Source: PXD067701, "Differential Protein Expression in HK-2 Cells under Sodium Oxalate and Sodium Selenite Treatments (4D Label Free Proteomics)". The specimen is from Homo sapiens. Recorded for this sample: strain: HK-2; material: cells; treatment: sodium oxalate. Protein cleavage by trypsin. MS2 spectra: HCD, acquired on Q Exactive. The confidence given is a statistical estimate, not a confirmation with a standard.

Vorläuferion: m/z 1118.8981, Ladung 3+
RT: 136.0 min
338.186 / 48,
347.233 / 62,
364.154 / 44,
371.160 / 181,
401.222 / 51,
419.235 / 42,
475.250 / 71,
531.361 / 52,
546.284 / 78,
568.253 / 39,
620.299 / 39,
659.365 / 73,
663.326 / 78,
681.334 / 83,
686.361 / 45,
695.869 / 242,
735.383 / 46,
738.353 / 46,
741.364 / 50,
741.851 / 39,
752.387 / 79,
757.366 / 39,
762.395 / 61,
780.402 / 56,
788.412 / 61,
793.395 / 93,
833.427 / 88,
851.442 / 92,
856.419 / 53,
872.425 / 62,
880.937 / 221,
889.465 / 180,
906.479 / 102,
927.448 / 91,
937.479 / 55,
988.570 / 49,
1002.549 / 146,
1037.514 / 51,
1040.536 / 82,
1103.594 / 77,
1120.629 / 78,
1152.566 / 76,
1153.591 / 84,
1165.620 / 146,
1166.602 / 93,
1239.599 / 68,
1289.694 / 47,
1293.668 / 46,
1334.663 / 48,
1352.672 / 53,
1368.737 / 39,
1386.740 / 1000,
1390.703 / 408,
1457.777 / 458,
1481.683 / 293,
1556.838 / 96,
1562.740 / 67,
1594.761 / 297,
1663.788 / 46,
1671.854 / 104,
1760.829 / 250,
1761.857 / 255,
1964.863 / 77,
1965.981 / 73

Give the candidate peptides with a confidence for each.
LAQDDLHIMDSLELPTGDPQYLTELAHYR [99%]

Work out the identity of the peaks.
338.186 is y2, 475.250 is y3, 546.284 is y4, 659.365 is y5, 788.412 is y6, 889.465 is y7, 1002.549 is y8, 1165.620 is y9, 1293.668 is y10, 1390.703 is y11, 695.869 is y11²⁺, 1562.740 is y13, 1663.788 is y14, 1760.829 is y15, 880.937 is y15²⁺, 937.479 is y16²⁺, 793.395 is b7, 906.479 is b8, 1037.514 is b9, 1152.566 is b10, 1239.599 is b11, 620.299 is b11²⁺, 1352.672 is b12, 1481.683 is b13, 741.364 is b13²⁺, 1594.761 is b14, 872.425 is y7-NH3, 568.253 is b10-NH3²⁺, 1334.663 is b12-H2O, 371.160 is int. PTGD

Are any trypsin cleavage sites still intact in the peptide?
None.

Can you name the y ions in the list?
y2, y3, y4, y5, y6, y7, y8, y9, y10, y11, y13, y14, y15 and y16.

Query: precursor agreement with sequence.
By calculation the m/z is 1118.8819, which means an error of +14.5 ppm.

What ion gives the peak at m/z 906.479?
For m/z 906.479, the assignment is b8: the first 8 residues (LAQDDLHI), charge 1+.